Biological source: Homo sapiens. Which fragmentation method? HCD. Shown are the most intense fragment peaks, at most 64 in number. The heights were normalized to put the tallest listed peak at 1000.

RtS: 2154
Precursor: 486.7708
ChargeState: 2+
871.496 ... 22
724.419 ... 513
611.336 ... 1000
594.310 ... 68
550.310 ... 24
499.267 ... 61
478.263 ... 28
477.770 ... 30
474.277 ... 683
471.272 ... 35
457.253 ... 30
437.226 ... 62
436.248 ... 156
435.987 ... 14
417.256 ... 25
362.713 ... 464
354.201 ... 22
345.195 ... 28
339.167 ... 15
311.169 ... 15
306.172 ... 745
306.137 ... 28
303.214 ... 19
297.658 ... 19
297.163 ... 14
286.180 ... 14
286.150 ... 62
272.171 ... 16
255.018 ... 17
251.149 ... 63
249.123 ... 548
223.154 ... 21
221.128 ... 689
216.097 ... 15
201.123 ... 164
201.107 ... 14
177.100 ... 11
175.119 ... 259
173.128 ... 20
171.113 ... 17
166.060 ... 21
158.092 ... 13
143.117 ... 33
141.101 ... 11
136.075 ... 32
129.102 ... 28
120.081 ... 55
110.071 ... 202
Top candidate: TFIHGNKR
How sure: very high, 99%
Also possible: nothing close
Modified residues: none
Formula: C43H69N15O11
Theoretical neutral mass: 971.5301 Da
Matched intensity: 90%
Bonds covered: 7 of 7
Protein match: Angiogenin (ANG, P03950)
Protein positions: 68-75
Order taken from the database: none
Peak labels: y5 611.336; y5++ 306.172; a2 221.128; y4 474.277; b2 249.123; y6 724.419; y6++ 362.713; y1 175.119; imm. H 110.071; y7++ 436.248; y5-NH3 594.310; int(IH) 251.149; int(HGNK) 437.226; b4 499.267; imm. F 120.081; a4 471.272; parent-H2O++ 477.770; y4-NH3 457.253; parent-NH3++ 478.263; y3 417.256; y6-NH3++ 354.201; int(IH-CO) 223.154; y5-NH3++ 297.658; y2 303.214; y1-NH3 158.092